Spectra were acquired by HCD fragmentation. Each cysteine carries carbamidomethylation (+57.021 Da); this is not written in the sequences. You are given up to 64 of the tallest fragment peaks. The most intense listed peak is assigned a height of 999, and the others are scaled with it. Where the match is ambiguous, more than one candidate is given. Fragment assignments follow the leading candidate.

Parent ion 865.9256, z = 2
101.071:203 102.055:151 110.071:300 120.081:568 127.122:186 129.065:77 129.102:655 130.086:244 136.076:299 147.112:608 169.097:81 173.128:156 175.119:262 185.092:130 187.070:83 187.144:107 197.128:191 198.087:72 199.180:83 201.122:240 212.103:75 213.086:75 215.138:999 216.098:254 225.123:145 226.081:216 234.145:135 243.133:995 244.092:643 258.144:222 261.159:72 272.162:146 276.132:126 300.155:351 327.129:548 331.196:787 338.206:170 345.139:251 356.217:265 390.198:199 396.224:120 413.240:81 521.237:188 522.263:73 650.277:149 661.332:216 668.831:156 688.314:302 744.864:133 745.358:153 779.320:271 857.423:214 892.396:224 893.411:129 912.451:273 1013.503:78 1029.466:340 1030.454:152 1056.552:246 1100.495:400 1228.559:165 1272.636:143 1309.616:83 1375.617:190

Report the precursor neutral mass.
1729.837 Da, obtained as 2 × (m/z − 1.00728).

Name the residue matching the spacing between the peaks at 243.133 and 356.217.
gap=113.084; residue=leucine or isoleucine (L/I); residue mass=113.084

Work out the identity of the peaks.
147.112 → y1 +K
390.198 → y3 +NE
521.237 → y4 +M
650.277 → y5 +E
779.320 → y6 +E
892.396 → y7 +I
1029.466 → y8 +H
1100.495 → y9 +A
1228.559 → y10 +Q
1375.617 → y11 +F
688.314 → y11^2+
744.864 → y12^2+ +I
243.133 → b2 +EI
356.217 → b3 +I
129.102 → y1-H2O
130.086 → y1-NH3
258.144 → y2-H2O
225.123 → b2-H2O
338.206 → b3-H2O
102.055 → a1
215.138 → a2
216.098 → internal-NE-CO
226.081 → internal-NE-H2O
244.092 → internal-NE
261.159 → internal-IF
276.132 → internal-FQ
101.071 → Q immonium
110.071 → H immonium
120.081 → F immonium

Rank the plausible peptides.
EIIFQAHIEEMNEK 0.99

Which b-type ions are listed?
b2 and b3.

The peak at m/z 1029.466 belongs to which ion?
The ion y8 accounts for m/z 1029.466: the last 8 residues (HIEEMNEK), charge 1+.